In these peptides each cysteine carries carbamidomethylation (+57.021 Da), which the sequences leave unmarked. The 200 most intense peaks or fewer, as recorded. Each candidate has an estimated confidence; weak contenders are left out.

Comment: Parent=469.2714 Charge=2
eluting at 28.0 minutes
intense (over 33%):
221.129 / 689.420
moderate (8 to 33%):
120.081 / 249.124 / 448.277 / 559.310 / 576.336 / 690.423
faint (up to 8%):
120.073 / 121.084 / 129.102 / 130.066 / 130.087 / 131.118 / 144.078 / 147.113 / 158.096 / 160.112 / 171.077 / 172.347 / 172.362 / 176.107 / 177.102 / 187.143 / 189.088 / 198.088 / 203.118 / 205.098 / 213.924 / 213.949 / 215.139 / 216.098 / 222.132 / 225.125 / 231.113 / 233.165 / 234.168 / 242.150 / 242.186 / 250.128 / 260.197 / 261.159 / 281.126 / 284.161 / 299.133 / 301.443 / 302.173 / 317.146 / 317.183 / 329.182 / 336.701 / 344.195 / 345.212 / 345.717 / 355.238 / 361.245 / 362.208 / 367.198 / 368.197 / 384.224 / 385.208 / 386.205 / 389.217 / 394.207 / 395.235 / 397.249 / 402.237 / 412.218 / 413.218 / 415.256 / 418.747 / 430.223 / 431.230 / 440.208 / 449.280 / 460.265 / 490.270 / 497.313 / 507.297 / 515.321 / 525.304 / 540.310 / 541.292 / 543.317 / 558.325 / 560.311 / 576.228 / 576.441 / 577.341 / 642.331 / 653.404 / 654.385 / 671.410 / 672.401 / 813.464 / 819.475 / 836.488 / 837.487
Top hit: TFIQSTIK, near certain, 99%
Modifications: none; Calculated mass: 936.5280 Da; Share of listed intensity explained: 87%; Bonds covered: 7 of 7; Precursor neutral mass: 936.528 Da; Order taken from the database: none
Ion assignments: [(147.113, "y1"), (260.197, "y2"), (361.245, "y3"), (448.277, "y4"), (576.336, "y5"), (689.420, "y6"), (345.212, "y6 2+"), (836.488, "y7"), (418.747, "y7 2+"), (249.124, "b2"), (362.208, "b3"), (490.270, "b4"), (129.102, "y1-H2O"), (130.087, "y1-NH3"), (242.186, "y2-H2O"), (558.325, "y5-H2O"), (559.310, "y5-NH3"), (671.410, "y6-H2O"), (336.701, "y6-NH3 2+"), (231.113, "b2-H2O"), (344.195, "b3-H2O"), (221.129, "a2"), (460.265, "precursor-H2O 2+"), (171.077, "internal-ST-H2O"), (187.143, "internal-TI-CO"), (189.088, "internal-ST"), (198.088, "internal-QS-H2O"), (215.139, "internal-TI"), (216.098, "internal-QS"), (233.165, "internal-FI-CO"), (242.150, "internal-IQ"), (261.159, "internal-FI"), (284.161, "internal-STI-H2O"), (299.133, "internal-QST-H2O"), (302.173, "internal-STI"), (317.146, "internal-QST"), (329.182, "internal-IQS"), (389.217, "internal-FIQ"), (120.081, "imm F"), (121.084, "imm F isotope"), (222.132, "a2 isotope"), (234.168, "internal-FI-CO isotope"), (250.128, "b2 isotope"), (345.717, "y6 2+ isotope"), (449.280, "y4 isotope"), (560.311, "y5-NH3 isotope"), (577.341, "y5 isotope"), (690.423, "y6 isotope"), (837.487, "y7 isotope")]

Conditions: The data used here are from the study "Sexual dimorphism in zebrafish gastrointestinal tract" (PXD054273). Origin (species): Danio rerio. The sample: material: gastrointestinal tract. Enzyme: trypsin. Spectra were acquired by HCD fragmentation; the instrument was Q Exactive HF.